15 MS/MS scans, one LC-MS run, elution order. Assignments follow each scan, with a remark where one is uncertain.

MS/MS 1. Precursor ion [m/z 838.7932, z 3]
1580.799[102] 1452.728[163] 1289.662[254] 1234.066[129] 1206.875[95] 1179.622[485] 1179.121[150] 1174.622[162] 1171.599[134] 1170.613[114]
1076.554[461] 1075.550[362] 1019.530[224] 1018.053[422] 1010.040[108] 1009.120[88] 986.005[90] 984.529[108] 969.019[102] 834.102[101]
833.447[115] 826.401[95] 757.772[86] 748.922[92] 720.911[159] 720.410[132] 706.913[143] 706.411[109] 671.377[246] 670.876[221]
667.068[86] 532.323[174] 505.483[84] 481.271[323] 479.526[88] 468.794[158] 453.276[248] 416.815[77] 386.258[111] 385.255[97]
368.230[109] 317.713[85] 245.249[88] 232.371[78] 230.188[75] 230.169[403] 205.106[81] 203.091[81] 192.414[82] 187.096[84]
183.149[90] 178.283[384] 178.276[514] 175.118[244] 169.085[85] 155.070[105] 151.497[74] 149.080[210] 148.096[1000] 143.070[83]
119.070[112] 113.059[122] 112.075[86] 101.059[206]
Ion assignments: 175.118 y1; 230.169 tag ion; 368.230 y3-NH3; 385.255 y3; 453.276 a3; 481.271 b3; 532.323 b6++; 670.876 b8++; 671.377 b8++ isotope; 720.410 b9++; 720.911 b9++ isotope; 748.922 b10++; 969.019 y15++; 1075.550 y10; 1076.554 y10 isotope; 1174.622 y11
Best candidate: [+229.1629]-GGHPK[+229.1629]QYNVGPSASQYPLR - 0.90
Modifications: a TMT 6/10/11-plex tag on the N-terminus and a TMT 6/10/11-plex tag on K5
Calculated mass: 2513.3545 Da
Error: +1.3 ppm

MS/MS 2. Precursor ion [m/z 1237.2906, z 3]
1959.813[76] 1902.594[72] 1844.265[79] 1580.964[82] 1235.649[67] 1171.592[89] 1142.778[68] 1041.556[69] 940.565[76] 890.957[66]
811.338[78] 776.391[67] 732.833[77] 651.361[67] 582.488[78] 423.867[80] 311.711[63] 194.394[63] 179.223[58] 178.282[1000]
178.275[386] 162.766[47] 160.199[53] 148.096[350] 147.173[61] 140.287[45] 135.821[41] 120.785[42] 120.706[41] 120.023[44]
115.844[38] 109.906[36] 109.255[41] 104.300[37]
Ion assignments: none made
Best candidate: unassigned

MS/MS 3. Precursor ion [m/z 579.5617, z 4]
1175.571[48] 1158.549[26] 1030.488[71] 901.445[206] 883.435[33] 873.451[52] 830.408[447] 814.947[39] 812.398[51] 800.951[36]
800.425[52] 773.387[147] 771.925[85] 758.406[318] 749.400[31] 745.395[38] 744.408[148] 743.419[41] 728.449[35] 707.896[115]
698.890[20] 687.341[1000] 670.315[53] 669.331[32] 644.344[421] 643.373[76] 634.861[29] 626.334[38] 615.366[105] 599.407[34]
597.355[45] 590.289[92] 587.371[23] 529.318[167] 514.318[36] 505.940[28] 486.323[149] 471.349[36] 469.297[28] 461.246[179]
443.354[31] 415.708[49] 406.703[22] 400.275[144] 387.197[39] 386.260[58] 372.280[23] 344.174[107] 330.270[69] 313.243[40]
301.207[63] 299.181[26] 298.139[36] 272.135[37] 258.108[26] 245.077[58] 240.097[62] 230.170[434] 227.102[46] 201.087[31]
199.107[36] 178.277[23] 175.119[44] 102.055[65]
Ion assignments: 102.055 imm(E); 175.119 y1; 199.107 internal-PE-CO; 201.087 internal-AE; 227.102 internal-PE; 230.170 tag ion; 240.097 internal-EQ-H2O; 245.077 internal-ED; 258.108 internal-EQ; 272.135 y2-NH3; 298.139 internal-PEA; 301.207 b1; 344.174 y6++; 372.280 a2; 400.275 b2; 443.354 internal-K[+229.1629]I-CO; 461.246 y4; 471.349 internal-K[+229.1629]I; 486.323 internal-QK[+229.1629]; 529.318 b3; 590.289 y5; 597.355 internal-EQK[+229.1629]-H2O; 599.407 internal-QK[+229.1629]I; 615.366 internal-EQK[+229.1629]; 626.334 b4-H2O; 634.861 y9-NH3++; 643.373 y9++; 644.344 b4; 669.331 y6-H2O; 670.315 y6-NH3; 687.341 y6; 698.890 y10-H2O++; 707.896 y10++; 728.449 internal-EQK[+229.1629]I; 743.419 y11++; 745.395 a5; 749.400 b10-H2O++; 758.406 b10++; 771.925 y12++; 773.387 b5; 800.425 y7; 812.398 b6-H2O; 814.947 b11++; 830.408 b6; 873.451 a7; 883.435 b7-H2O; 901.445 b7; 1030.488 b8; 1158.549 b9
Best candidate: [+229.1629]-AVEDEGAEQK[+229.1629]IPEATNR - 0.99
Modifications: a TMT 6/10/11-plex tag on the N-terminus and a TMT 6/10/11-plex tag on K10
Calculated mass: 2314.2170 Da
Error: +0.3 ppm

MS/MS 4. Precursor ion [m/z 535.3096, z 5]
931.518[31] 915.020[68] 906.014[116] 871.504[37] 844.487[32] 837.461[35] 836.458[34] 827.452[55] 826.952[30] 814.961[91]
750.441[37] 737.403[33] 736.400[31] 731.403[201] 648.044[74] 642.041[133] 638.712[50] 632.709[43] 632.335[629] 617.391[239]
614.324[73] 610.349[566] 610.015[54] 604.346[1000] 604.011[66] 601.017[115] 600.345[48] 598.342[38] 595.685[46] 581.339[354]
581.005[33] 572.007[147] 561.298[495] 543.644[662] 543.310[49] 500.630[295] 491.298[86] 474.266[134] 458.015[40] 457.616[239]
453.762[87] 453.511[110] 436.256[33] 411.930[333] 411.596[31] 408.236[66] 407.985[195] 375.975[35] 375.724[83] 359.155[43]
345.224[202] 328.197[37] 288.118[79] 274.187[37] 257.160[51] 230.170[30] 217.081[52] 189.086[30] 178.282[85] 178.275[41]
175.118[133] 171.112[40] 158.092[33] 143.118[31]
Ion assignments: 143.118 internal-VA-CO; 158.092 y1-NH3; 171.112 internal-VA; 175.118 y1; 189.086 internal-SE-CO; 217.081 internal-SE; 230.170 tag ion; 257.160 y2-NH3; 274.187 y2; 288.118 internal-ASE; 328.197 y3-NH3; 345.224 y3; 359.155 internal-ASEA; 411.930 b5+++; 457.616 b6+++; 474.266 y4; 500.630 b7+++; 543.644 b8+++; 561.298 y5; 581.339 b9+++; 610.349 b10+++; 614.324 y6-H2O; 617.391 b5++; 632.335 y6; 648.044 b11+++; 731.403 y7; 750.441 b7++; 814.961 b8++; 844.487 y8; 871.504 b9++; 906.014 b10-H2O++; 915.020 b10++; 931.518 y9
Best candidate: [+229.1629]-SK[+229.1629]SK[+229.1629]DHEELSLVASEAVR - 0.99
Modifications: a TMT 6/10/11-plex tag on the N-terminus, a TMT 6/10/11-plex tag on K2 and a TMT 6/10/11-plex tag on K4
Calculated mass: 2671.5113 Da
Error: +0.1 ppm

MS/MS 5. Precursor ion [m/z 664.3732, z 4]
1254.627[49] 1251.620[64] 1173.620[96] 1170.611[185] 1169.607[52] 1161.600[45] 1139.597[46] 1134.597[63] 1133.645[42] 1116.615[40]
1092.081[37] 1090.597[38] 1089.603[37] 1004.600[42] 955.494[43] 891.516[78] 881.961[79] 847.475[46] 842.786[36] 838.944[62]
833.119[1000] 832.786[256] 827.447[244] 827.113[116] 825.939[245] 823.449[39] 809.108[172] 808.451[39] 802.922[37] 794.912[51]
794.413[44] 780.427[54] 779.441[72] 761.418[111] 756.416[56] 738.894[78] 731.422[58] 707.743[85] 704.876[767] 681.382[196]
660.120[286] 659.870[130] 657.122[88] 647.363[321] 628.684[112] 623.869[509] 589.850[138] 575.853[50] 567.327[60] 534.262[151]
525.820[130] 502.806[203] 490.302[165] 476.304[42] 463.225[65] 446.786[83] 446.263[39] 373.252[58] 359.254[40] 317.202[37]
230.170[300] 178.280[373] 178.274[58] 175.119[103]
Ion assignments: 175.119 y1; 230.170 tag ion; 317.202 b1; 373.252 b3++; 446.263 y7++; 446.786 b4++; 463.225 y5; 490.302 b5++; 502.806 y8++; 525.820 b6++; 534.262 y6; 567.327 y9++; 589.850 b7++; 623.869 y10++; 647.363 b8++; 659.870 precursor-H2O++++; 660.120 precursor-NH3++++; 681.382 y11++; 704.876 b9++; 707.743 b13+++; 731.422 b14+++; 738.894 y12++; 756.416 y17+++; 761.418 b10++; 779.441 b16+++; 794.413 y13-NH3++; 794.912 y13-NH3++ isotope; 802.922 y13++; 808.451 b17+++; 825.939 b11++; 881.961 y15++; 891.516 y7; 955.494 y16++; 1004.600 y8; 1116.615 y9-NH3; 1133.645 y9
Best candidate: [+229.1629]-SAK[+229.1629]FSAQDDIEIK[+229.1629]ASGSGR - 0.99
Modifications: a TMT 6/10/11-plex tag on the N-terminus, a TMT 6/10/11-plex tag on K3 and a TMT 6/10/11-plex tag on K13
Calculated mass: 2653.4644 Da
Error: -0.3 ppm

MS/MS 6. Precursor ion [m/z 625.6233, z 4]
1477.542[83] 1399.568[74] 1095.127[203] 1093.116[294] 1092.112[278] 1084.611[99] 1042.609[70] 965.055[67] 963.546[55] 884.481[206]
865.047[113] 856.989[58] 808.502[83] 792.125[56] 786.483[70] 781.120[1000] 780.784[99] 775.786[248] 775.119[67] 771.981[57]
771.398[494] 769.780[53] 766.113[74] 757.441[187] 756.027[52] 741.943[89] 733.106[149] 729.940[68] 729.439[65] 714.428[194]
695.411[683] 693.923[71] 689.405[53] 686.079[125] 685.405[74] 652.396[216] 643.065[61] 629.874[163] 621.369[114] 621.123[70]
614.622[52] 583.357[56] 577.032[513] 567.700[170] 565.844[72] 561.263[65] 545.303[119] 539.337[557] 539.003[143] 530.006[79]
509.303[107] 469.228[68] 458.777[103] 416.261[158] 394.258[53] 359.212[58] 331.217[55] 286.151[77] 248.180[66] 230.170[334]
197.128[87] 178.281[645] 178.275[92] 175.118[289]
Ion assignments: 175.118 y1; 230.170 tag ion; 286.151 y2-NH3; 331.217 a1; 359.212 b1; 394.258 b3++; 416.261 y3; 458.777 b4++; 469.228 internal-LPEE; 509.303 b5++; 539.337 b8+++; 545.303 y4; 565.844 b6++; 577.032 b9+++; 621.123 precursor-H2O++++; 621.369 y8++; 629.874 b7++; 652.396 b11+++; 685.405 y9++; 695.411 b12+++; 714.428 y14+++; 733.106 b13+++; 741.943 y10++; 771.398 y6; 775.786 b14+++; 808.502 b8++; 856.989 y12++; 865.047 b9++; 884.481 y7; 1042.609 b12++
Best candidate: [+229.1629]-EAK[+229.1629]ETLQK[+229.1629]LPEEIQR - 0.99
Modifications: a TMT 6/10/11-plex tag on the N-terminus, a TMT 6/10/11-plex tag on K3 and a TMT 6/10/11-plex tag on K8
Calculated mass: 2498.4677 Da
Error: -1.4 ppm

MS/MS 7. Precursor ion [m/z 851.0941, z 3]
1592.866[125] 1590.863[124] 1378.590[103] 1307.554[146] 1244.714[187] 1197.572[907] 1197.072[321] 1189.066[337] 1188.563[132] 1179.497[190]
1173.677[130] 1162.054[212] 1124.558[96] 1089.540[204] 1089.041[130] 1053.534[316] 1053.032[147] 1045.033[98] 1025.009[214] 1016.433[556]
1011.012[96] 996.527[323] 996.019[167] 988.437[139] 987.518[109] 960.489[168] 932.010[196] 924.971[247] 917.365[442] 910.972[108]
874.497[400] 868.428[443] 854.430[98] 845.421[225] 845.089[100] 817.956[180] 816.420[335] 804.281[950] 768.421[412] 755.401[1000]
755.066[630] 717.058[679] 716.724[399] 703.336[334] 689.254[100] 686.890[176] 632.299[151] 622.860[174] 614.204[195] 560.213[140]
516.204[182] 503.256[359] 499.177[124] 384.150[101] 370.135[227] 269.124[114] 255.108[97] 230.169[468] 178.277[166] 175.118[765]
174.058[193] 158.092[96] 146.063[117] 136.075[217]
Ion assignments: 136.075 imm(Y); 146.063 a1; 158.092 y1-NH3; 174.058 b1; 175.118 y1; 230.169 tag ion; 503.256 y4; 516.204 internal-DDRE; 560.213 b4; 622.860 y9++; 632.299 y5; 686.890 y10++; 689.254 b5; 703.336 y6; 716.724 y16+++; 717.058 y16+++ isotope; 755.066 y17+++; 755.401 y17+++ isotope; 768.421 y11++; 804.281 b6; 816.420 y7; 817.956 y12++; 845.089 precursor-H2O+++; 845.421 precursor-NH3+++; 868.428 b12++; 874.497 y13++; 917.365 b7; 924.971 b13++; 932.010 y14++; 960.489 b14++; 987.518 y15-H2O++; 988.437 a8; 996.527 y15++; 1016.433 b8; 1025.009 b15++; 1089.041 b16++; 1089.540 b16++ isotope; 1124.558 b17++; 1173.677 y8; 1179.497 b9; 1244.714 y9; 1307.554 b10; 1378.590 b11
Best candidate: [+42.0106]-MDDREDLVYQAK[+229.1629]LAEQAER - 0.99
Modifications: acetylation on the N-terminus and a TMT 6/10/11-plex tag on K12
Calculated mass: 2550.2587 Da
Error: +0.7 ppm

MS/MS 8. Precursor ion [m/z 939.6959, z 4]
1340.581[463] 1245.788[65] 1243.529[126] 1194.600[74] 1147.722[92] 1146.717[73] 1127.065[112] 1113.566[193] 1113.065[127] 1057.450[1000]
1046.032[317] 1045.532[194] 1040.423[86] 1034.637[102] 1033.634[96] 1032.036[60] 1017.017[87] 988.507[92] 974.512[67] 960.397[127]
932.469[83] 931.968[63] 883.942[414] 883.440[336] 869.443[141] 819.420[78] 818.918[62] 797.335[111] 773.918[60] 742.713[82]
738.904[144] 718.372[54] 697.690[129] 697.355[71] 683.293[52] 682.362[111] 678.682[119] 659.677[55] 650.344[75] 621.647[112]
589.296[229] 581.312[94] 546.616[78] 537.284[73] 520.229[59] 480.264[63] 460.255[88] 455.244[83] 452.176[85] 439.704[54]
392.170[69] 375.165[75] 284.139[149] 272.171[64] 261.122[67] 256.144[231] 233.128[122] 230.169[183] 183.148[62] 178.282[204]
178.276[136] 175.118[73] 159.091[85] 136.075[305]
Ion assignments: 136.075 imm(Y); 159.091 imm(W); 175.118 y1; 230.169 tag ion; 233.128 internal-YP-CO; 256.144 internal-PW-CO; 261.122 internal-YP; 284.139 internal-PW; 375.165 internal-PYN; 392.170 y3; 439.704 b5++; 455.244 b7+++; 480.264 b2; 520.229 y4; 581.312 b3; 589.296 b10+++; 621.647 b11+++; 682.362 b7++; 683.293 y5; 697.355 b14+++; 697.690 b14+++ isotope; 718.372 b4; 738.904 b8++; 797.335 y6; 818.918 b9++; 819.420 b9++ isotope; 883.440 b10++; 883.942 b10++ isotope; 931.968 b11++; 932.469 b11++ isotope; 960.397 y7; 988.507 b12++; 1017.017 b13++; 1040.423 y8-NH3; 1045.532 b14++; 1046.032 b14++ isotope; 1057.450 y8; 1127.065 b15++; 1243.529 y9; 1340.581 y10
Best candidate: [+229.1629]-SYTHC[+57.0215]QK[+229.1629]IC[+57.0215]EPLGGYYPWPYNYQGC[+57.0215]R - 0.99
Modifications: a TMT 6/10/11-plex tag on the N-terminus, carbamidomethylation on C5, a TMT 6/10/11-plex tag on K7, carbamidomethylation on C9 and carbamidomethylation on C25
Calculated mass: 3754.7525 Da
Error: +0.5 ppm

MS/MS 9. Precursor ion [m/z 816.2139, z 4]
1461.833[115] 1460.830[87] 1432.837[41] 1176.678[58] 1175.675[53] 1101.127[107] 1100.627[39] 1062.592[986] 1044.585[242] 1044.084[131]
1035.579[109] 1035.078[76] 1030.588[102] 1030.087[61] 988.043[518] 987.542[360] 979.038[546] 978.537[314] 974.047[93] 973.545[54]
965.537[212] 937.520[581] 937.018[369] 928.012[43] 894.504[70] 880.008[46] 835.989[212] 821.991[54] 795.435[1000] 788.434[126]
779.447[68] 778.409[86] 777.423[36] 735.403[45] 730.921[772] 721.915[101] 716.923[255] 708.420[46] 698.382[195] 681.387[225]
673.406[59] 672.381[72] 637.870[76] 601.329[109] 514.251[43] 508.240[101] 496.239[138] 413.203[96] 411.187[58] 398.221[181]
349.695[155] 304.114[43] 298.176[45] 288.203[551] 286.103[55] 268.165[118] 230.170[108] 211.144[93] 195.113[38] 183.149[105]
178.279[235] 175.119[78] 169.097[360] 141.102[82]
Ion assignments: none made
Best candidate: unidentified

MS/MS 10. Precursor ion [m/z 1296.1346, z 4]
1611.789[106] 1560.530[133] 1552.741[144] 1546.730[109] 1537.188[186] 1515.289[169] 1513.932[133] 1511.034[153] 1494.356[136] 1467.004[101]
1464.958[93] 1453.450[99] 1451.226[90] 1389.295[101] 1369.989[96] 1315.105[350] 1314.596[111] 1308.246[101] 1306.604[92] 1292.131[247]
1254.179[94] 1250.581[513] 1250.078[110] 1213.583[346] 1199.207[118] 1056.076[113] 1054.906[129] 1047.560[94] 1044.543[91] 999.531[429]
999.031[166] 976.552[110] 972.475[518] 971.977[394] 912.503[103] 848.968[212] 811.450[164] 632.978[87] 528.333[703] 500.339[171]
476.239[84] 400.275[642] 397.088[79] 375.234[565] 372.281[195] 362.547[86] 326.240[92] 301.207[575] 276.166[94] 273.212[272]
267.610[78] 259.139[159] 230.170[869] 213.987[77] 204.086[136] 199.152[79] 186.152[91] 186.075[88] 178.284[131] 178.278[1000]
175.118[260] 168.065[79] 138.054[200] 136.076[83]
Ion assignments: 136.076 imm(Y); 175.118 y1; 230.170 tag ion; 259.139 y2-NH3; 273.212 a1; 276.166 y2; 301.207 b1; 372.281 a2; 375.234 y3; 400.275 b2; 500.339 a3; 528.333 b3; 811.450 b6; 848.968 b11++; 912.503 b7; 971.977 y16++; 972.475 y16++ isotope; 999.031 b13++; 1213.583 y10; 1250.078 y21++; 1314.596 y22++; 1611.789 b24-NH3++
Best candidate: [+229.1629]-AVQPGETYTYK[+229.1629]WNILESDEPTENDAQC[+57.0215]LTRPYYSNVDVTR - 0.90
Modifications: a TMT 6/10/11-plex tag on the N-terminus, a TMT 6/10/11-plex tag on K11 and carbamidomethylation on C27
Calculated mass: 5180.5079 Da
Error: +0.3 ppm

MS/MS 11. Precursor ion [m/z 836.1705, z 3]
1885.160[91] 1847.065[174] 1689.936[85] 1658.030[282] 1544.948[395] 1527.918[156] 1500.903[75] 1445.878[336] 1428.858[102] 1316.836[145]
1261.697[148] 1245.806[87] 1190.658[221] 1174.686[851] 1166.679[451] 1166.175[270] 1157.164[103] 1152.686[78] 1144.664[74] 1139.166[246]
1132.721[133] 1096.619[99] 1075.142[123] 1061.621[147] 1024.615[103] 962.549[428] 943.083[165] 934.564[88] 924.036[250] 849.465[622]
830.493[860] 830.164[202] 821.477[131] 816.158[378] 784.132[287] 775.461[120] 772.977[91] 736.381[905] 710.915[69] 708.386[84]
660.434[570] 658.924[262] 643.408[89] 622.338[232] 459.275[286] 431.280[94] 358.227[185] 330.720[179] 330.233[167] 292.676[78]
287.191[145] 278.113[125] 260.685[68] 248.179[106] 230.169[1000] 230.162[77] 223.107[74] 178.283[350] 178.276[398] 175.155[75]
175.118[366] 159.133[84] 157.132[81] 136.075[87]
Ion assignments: 136.075 imm(Y); 175.118 y1; 230.169 tag ion; 278.113 internal-YN; 287.191 b1; 330.233 a2; 330.720 y3++; 358.227 b2; 431.280 a3; 459.275 b3; 622.338 b4; 643.408 y3-NH3; 658.924 y7++; 660.434 y3; 708.386 a5; 736.381 b5; 772.977 y9++; 775.461 y4; 830.164 precursor-H2O+++; 830.493 precursor-NH3+++; 849.465 b6; 924.036 b13++; 934.564 y12-NH3++; 943.083 y12++; 962.549 b7; 1024.615 y13++; 1061.621 b8; 1075.142 y14++; 1132.721 y5; 1190.658 b9; 1245.806 y6; 1261.697 b10; 1316.836 y7; 1428.858 y8-NH3; 1445.878 y8; 1527.918 y9-NH3; 1544.948 y9; 1658.030 y10; 1847.065 b13; 1885.160 y12
Best candidate: [+229.1629]-GATYNIIVEALK[+229.1629]DQK[+229.1629]R - 0.99
Modifications: a TMT 6/10/11-plex tag on the N-terminus, a TMT 6/10/11-plex tag on K12 and a TMT 6/10/11-plex tag on K15
Calculated mass: 2505.4887 Da
Error: +0.4 ppm

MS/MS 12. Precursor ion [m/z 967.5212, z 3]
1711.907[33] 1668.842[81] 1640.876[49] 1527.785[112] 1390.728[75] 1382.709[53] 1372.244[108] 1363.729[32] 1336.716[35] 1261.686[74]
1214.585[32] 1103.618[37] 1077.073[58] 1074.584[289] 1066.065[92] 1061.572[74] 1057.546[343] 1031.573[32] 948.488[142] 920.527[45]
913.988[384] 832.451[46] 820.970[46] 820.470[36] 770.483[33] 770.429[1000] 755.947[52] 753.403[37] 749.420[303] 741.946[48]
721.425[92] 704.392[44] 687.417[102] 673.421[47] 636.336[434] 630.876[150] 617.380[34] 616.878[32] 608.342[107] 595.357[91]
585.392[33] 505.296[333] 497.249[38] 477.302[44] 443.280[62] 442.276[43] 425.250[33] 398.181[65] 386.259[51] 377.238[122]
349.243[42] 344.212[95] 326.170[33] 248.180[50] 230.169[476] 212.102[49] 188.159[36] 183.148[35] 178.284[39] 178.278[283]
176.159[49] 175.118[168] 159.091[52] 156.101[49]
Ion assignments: 159.091 imm(W); 175.118 y1; 212.102 internal-PN; 230.169 tag ion; 326.170 internal-PLD; 349.243 a1; 377.238 b1; 398.181 internal-PNW; 477.302 a2; 497.249 internal-PNWV; 505.296 b2; 608.342 a3; 636.336 b3; 721.425 a4; 749.420 b4; 753.403 y6-NH3; 755.947 b9-H2O++; 770.429 y6; 913.988 y14++; 1066.065 b15++; 1074.584 b7; 1214.585 y10; 1363.729 b20++; 1711.907 y13-H2O
Best candidate: [+229.1629]-FQMIPLDPK[+229.1629]GTSQNDPNWVVR - 0.90
Modifications: a TMT 6/10/11-plex tag on the N-terminus and a TMT 6/10/11-plex tag on K9
Calculated mass: 2899.5420 Da
Error: -0.1 ppm

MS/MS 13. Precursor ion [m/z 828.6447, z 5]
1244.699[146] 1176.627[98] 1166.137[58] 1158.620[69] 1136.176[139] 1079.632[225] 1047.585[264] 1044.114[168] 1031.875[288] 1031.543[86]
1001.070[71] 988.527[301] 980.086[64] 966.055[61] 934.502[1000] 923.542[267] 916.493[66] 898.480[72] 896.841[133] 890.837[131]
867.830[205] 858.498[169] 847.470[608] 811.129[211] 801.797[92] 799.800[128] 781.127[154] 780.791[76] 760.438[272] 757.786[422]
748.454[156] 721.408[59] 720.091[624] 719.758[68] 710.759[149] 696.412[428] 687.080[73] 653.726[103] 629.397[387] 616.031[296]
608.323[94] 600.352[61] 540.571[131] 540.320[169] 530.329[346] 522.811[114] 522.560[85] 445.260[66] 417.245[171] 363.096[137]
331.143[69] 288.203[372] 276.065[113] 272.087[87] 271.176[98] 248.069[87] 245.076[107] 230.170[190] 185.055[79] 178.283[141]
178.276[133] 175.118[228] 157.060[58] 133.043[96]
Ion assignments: 133.043 imm(C(cam)); 175.118 y1; 230.170 tag ion; 245.076 internal-DE; 248.069 internal-SC[+57.0215]; 271.176 y2-NH3; 276.065 internal-C[+57.0215]D; 288.203 y2; 331.143 internal-IC[+57.0215]G; 363.096 internal-SC[+57.0215]D; 417.245 y3; 445.260 b2; 530.329 y4; 608.323 b3; 616.031 b10+++; 629.397 y5; 653.726 b11+++; 696.412 b12+++; 720.091 b13+++; 721.408 b4; 757.786 b14+++; 760.438 y6; 811.129 b15+++; 847.470 y7; 867.830 b17+++; 896.841 b18+++; 916.493 y8-H2O; 923.542 b10++; 934.502 y8; 980.086 b11++; 988.527 b20+++; 1031.543 b21+++; 1031.875 b21+++ isotope; 1044.114 b12++; 1047.585 y9; 1079.632 b13++; 1136.176 b14++; 1158.620 y10-H2O; 1176.627 y10; 1244.699 b16++
Best candidate: [+229.1629]-TNYIGHK[+229.1629]TK[+229.1629]DLQAIC[+57.0215]GISC[+57.0215]DELSSMVLELR - 0.99
Modifications: a TMT 6/10/11-plex tag on the N-terminus, a TMT 6/10/11-plex tag on K7, a TMT 6/10/11-plex tag on K9, carbamidomethylation on C15 and carbamidomethylation on C19
Calculated mass: 4138.1833 Da
Error: +0.9 ppm

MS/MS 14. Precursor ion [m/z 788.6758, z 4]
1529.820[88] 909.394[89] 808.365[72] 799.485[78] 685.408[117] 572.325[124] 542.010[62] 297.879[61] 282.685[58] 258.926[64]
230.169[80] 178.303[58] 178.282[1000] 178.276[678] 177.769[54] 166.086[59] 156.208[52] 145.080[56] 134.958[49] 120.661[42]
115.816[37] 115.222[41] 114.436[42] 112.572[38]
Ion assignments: none made
Best candidate: unknown

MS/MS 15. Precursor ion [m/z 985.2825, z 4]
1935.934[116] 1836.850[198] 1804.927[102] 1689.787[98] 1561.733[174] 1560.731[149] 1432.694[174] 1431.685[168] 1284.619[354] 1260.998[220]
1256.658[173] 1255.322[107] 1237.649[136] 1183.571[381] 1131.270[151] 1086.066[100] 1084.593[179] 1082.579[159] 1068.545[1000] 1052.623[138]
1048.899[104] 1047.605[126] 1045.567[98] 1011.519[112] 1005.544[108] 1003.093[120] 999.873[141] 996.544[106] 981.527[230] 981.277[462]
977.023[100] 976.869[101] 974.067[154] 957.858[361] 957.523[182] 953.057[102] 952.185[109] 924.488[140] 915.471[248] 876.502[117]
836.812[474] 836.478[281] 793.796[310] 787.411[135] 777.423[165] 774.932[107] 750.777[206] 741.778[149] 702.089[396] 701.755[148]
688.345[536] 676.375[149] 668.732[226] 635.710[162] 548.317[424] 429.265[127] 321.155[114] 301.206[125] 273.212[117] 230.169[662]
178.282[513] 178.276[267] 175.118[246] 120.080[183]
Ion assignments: 120.080 imm(F); 175.118 y1; 230.169 tag ion; 273.212 a1; 301.206 b1; 321.155 y2-NH3; 429.265 b2; 548.317 y4; 635.710 b11+++; 668.732 b12+++; 676.375 y5; 688.345 b5; 701.755 b13+++; 750.777 b14+++; 777.423 y6; 787.411 b6; 836.478 b16+++; 836.812 b16+++ isotope; 915.471 b7; 924.488 y7; 953.057 b11++; 957.523 b19+++; 957.858 b19+++ isotope; 1005.544 b21+++; 1011.519 y8; 1068.545 y9; 1183.571 y10; 1255.322 b27+++; 1284.619 y11; 1431.685 y12; 1432.694 y12 isotope; 1560.731 y13; 1561.733 y13 isotope
Best candidate: [+229.1629]-AQSGDVQQFK[+229.1629]K[+229.1629]VVFQEFTDGSFTQPLYR - 0.99
Modifications: a TMT 6/10/11-plex tag on the N-terminus, a TMT 6/10/11-plex tag on K10 and a TMT 6/10/11-plex tag on K11
Calculated mass: 3937.0983 Da
Error: +0.7 ppm

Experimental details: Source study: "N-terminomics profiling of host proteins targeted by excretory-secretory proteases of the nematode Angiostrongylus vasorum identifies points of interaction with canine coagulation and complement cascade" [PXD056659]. The study's record names Canis lupus familiaris and Angiostrongylus vasorum. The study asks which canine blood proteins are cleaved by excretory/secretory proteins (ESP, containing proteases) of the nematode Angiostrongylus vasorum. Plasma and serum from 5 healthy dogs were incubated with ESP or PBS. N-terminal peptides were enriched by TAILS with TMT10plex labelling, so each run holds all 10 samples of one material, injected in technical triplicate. Recorded for this sample: material: serum; health: healthy; tmt channels: Angiostrongylus vasorum ESP-treated and PBS control, 5 dogs each; extract: post-polymer N-terminal peptides (TAILS). Proteolytic enzyme: trypsin. The fragmentation method was HCD, and the measurements were made on Orbitrap Fusion Lumos.